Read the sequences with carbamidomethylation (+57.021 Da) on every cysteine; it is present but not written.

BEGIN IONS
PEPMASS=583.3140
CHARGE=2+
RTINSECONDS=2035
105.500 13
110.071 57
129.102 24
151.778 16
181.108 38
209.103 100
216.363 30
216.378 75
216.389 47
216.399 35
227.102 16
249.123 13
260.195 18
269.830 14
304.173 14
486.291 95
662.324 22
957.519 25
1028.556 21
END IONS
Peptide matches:
* HALDKDPELK (confidence 90%)
Molecular formula: C51H84N14O17 | Theoretical neutral mass: 1164.6139 Da | Share of listed intensity explained: 64% | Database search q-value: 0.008 | Precursor neutral mass: 1164.613 Da
Fragment annotation:
260.20 y2 +LK
486.29 y4 +PE
957.52 y8
1028.56 y9 +A
209.10 b2 +HA
129.10 y1-H2O
304.17 b3-H2O
662.32 b6-H2O
181.11 a2
227.10 internal PE
110.07 imm. H

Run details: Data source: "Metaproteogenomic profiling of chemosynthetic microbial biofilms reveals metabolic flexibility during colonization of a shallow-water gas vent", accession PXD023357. Experimental condition: organism: microbial mat metagenome (Epsilon- and Gammaproteobacteria); material: filamentous microbial biofilm; setting: shallow-water marine gas vent, about 3 m depth; extract: total protein, Laemmli buffer and urea, in-gel trypsin digest; method: label-free nanoLC-MS/MS, C18, Q Exactive HF, data-dependent acquisition. Proteins were proteolysed with trypsin.